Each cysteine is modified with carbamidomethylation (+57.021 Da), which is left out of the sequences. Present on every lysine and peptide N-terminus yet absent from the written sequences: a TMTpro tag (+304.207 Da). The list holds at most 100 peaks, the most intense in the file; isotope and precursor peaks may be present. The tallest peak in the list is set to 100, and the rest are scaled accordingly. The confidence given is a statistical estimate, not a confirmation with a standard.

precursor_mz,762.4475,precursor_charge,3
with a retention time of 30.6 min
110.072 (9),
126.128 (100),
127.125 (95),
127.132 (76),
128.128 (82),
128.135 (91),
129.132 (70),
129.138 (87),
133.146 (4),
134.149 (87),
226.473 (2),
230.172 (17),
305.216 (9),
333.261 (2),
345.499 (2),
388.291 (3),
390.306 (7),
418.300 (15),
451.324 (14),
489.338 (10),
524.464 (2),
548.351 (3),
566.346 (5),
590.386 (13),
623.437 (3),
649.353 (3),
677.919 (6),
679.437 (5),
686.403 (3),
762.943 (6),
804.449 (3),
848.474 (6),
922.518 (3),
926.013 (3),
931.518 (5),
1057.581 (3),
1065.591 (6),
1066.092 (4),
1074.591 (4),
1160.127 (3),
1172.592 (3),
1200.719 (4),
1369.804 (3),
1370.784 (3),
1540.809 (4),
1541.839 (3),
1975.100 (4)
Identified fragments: [(451.324, "y1 +K"), (566.346, "y2 +D"), (679.437, "y3 +I"), (922.518, "y5 +QD"), (677.919, "y6^2 +K"), (848.474, "y9^2 +PED"), (418.300, "b1 +L"), (489.338, "b2 +A"), (590.386, "b3 +T"), (931.518, "b6 +PED"), (926.013, "y11-NH3^2"), (390.306, "a1"), (305.216, "tag ion"), (126.128, "reporter"), (127.125, "reporter"), (127.132, "reporter"), (128.128, "reporter"), (128.135, "reporter"), (129.132, "reporter"), (129.138, "reporter"), (133.146, "reporter"), (134.149, "reporter")]
Peptide call: LATPEDKQDIDK
How sure: 99%
Formula: C82[13C]21H172N18[15N]6O32; Mass error: +4.8 ppm; Cleavages seen: 8 of 11; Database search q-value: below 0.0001; Protein: Septin-5 (Septin5, Q9Z2Q6); Residues: 11-22; Neutral mass: 2284.321 Da; Order taken from the database: P4-D6, Q8-D9

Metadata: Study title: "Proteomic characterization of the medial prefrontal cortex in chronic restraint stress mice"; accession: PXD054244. This sample is of Mus musculus origin. Sample details: material: medial prefrontal cortex. Cleaved with trypsin. Instrument of acquisition: Orbitrap Fusion Lumos.